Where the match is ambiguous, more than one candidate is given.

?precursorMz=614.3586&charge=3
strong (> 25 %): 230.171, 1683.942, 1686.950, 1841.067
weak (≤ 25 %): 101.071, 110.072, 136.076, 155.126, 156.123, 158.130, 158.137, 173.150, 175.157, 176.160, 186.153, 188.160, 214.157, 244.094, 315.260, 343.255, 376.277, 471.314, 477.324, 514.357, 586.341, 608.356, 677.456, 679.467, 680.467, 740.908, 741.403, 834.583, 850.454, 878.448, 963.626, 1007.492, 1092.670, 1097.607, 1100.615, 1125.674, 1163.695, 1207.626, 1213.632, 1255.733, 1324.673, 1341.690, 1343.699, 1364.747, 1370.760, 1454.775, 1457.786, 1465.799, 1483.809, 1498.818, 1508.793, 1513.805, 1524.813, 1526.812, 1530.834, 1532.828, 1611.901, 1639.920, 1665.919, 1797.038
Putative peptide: (+229.16)-LQDYEEK(+229.16)TK(+229.16)
Estimated confidence: secure
Chemical formula: C74[13C]12H140N15[15N]3O25
Matched intensity: 54%
Bond coverage: 8 of 8
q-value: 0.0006
Residues whose order the peaks leave open: none
Assignments:
y1	376.277
y2	477.324
y3	834.583
y4	963.626
y5	1092.670
y6	1255.733
y7	1370.760
y8	1498.818
b1	343.255
b2	471.314
b3	586.341
b5	878.448
b6	1007.492
b7	1364.747
b8	1465.799
y8-H2O++	740.908
y8-NH3++	741.403
a1	315.260
a5	850.454
precursor-H2O+++	608.356
precursor	1841.067
imm(Q)	101.071
imm(Y)	136.076
intact tag	230.171

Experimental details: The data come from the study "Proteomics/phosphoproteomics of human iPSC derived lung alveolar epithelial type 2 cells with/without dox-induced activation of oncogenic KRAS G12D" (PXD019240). Sampled organism(s): Homo sapiens. Conditions of this sample: strain: iPSC line with NKX2-1 GFP and SFTPC tdTomato reporters; material: iPSC-derived alveolar epithelial type 2 cells; genotype: doxycycline-inducible KRAS G12D in AAVS1; extract: whole proteome; tmt mix: doxycycline vs vehicle. The sample was digested using trypsin. Instrument of acquisition: Q Exactive HF-X. Fragments with a clear isotope pattern were recalculated as singly charged ions.